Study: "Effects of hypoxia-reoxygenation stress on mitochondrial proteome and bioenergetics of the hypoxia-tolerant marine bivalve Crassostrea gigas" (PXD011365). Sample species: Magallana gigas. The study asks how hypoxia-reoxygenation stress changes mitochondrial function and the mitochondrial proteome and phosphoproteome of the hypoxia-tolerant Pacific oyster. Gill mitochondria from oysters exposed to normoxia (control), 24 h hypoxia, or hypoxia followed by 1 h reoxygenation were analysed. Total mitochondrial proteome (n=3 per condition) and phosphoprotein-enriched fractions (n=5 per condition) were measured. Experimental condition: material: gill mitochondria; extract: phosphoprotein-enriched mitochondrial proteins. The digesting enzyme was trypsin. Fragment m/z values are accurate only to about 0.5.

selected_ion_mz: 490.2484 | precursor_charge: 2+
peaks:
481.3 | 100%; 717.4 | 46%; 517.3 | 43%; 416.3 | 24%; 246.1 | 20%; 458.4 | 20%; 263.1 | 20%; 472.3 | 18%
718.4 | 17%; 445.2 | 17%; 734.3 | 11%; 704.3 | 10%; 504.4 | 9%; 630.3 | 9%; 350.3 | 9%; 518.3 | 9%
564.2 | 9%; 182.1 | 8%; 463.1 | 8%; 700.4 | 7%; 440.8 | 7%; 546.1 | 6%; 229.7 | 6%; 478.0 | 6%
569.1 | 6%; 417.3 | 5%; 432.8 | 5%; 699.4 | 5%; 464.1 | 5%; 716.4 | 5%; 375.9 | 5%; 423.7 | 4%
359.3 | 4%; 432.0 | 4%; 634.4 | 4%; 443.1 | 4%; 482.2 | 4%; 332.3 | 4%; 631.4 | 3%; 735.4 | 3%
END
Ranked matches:
* DM(+15.99)SLTGIAR	firm
Mods: oxidation on M2; From protein: ATP synthase subunit f, mitochondrial (A0A8W8NDX9); Residues: 54-62; Observed mass: 978.482 Da; Stretches of unproven order: G6-I7, A8-R9
Assigned peaks: y2 at 246.1, b2 at 263.1, y4 at 416.3, y4 13C at 417.3, y8^2+ at 432.8, b4-H2O at 445.2, b4 at 463.1, p-H2O^2+ at 481.3, y5 at 517.3, y5 13C at 518.3, b5 at 564.2, y6 at 630.3, y6 13C at 631.4, y7-H2O at 699.4, y7-NH3 at 700.4, b7-H2O at 716.4, y7 at 717.4, y7 13C at 718.4, b7 at 734.3, b7 13C at 735.4